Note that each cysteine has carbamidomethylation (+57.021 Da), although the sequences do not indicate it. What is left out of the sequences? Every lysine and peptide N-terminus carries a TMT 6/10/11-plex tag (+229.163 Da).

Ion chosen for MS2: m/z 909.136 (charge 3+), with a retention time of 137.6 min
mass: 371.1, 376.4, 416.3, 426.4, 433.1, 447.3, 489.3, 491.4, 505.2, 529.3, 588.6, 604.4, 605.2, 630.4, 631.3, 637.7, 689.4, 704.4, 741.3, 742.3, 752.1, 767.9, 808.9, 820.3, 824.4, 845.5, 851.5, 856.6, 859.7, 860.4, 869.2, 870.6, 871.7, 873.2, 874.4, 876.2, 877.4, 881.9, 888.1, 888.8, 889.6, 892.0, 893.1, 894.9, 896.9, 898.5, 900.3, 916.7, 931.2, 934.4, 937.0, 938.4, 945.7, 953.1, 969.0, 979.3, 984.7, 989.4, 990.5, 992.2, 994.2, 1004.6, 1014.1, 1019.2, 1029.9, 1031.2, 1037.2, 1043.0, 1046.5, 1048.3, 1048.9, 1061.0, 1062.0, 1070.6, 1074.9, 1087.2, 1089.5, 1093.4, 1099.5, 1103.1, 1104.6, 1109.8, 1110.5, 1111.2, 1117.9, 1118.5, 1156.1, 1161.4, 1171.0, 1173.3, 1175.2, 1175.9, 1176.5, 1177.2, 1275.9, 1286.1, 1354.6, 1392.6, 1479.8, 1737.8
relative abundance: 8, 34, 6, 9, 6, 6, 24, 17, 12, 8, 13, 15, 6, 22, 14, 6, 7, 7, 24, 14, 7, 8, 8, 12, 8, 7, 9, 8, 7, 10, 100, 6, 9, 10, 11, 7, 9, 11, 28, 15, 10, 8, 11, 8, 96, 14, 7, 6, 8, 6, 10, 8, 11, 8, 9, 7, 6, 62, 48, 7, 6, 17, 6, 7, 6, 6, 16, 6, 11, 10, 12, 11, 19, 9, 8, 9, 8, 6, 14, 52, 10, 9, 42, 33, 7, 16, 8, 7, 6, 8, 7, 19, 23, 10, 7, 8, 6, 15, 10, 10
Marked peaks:
376.4	y(1)
416.3	b(1)
491.4	y(2)
529.3	b(2)
588.6	y(8)²⁺
604.4	y(3)
605.2	y(3) M+1
630.4	b(3)
741.3	y(4)
742.3	y(4) M+1
820.3	y(12)²⁺
856.6	b(5)-H2O
869.2	y(13)²⁺ or b(13)²⁺
870.6	y(5)-H2O
874.4	b(5)
989.4	y(6) or b(6)
1048.9	y(16)²⁺
1099.5	y(17)²⁺
1104.6	y(7)
1118.5	b(17)²⁺
1175.9	b(18)²⁺ or y(8)
Proposed sequence: WLTPFDPSFTEADTFHLDK
Probability correct: 99%
Not ruled out: none found
Mods: only the fixed ones
Molecular formula: C123[13C]8H187N25[15N]2O36
Theoretical neutral mass: 2724.3841 Da
Backbone bonds with an ion: 11 of 18
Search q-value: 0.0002
Protein's organism: Mus musculus
Measured neutral mass: 2724.386 Da
Order not fixed by the main ion series: P4-F5, D6-P7, S8-E11, D13-F15

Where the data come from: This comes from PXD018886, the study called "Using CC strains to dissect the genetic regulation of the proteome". Sample origin: Mus musculus. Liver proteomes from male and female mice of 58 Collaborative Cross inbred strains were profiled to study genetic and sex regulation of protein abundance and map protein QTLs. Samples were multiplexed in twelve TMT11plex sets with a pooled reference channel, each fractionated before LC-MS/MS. Experimental condition: material: liver; strain: Collaborative Cross inbred strains (mixed); mixed: 10 Collaborative Cross mice of both sexes plus pooled reference channel. Peptides were produced with trypsin as the protease. The mass spectrometer used was Orbitrap Fusion Lumos, with CID as the fragmentation method. MS2 resolution: low (0.5 m/z tolerance).